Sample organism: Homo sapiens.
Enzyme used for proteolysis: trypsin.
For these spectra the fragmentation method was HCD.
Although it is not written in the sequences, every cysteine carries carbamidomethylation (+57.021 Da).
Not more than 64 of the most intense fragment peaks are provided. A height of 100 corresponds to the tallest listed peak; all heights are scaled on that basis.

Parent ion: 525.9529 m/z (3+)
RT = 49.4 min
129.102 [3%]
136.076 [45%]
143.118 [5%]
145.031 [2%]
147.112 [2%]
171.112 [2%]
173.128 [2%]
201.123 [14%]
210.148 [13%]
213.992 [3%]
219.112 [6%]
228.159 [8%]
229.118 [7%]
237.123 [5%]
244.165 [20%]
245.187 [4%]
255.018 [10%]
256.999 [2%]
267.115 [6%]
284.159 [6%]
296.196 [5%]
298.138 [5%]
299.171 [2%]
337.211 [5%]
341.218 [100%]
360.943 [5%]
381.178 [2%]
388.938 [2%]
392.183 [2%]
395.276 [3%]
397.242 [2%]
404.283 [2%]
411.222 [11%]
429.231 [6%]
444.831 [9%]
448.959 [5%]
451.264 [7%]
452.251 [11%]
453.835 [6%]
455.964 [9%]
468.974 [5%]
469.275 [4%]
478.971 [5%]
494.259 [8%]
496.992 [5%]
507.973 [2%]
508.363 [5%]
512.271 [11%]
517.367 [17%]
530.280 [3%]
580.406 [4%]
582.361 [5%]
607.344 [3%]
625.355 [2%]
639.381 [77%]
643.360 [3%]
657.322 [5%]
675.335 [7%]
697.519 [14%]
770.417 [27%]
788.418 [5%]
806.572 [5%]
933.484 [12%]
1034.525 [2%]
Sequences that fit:
1) LDLSLTYMGLQPPK (prob. 0.99)
Mods: none
Chemical formula: C72H118N16O21S
Share of listed intensity explained: 61%
Bond coverage: 11 of 13
Source protein: Cilia- and flagella-associated protein 119 (CFAP119, A1A4V9)
Position in protein: 222-235
Residues the ladder does not order: L1-D2, L3-S4
Annotated peaks: 129.102 y_1-H2O+, 136.076 imm(Y), 147.112 y_1+, 171.112 y_3++, 201.123 a_2+, 229.118 b_2+, 244.165 y_2+, 299.171 int GLQ, 341.218 y_3+, 411.222 b_4-H2O+, 429.231 b_4+, 451.264 y_4-H2O+, 452.251 y_4-NH3+, 469.275 y_4+, 582.361 y_5+, 625.355 b_6-H2O+, 639.381 y_6+, 643.360 b_6+, 770.417 y_7+, 788.418 b_7-H2O+, 933.484 y_8+, 1034.525 y_9+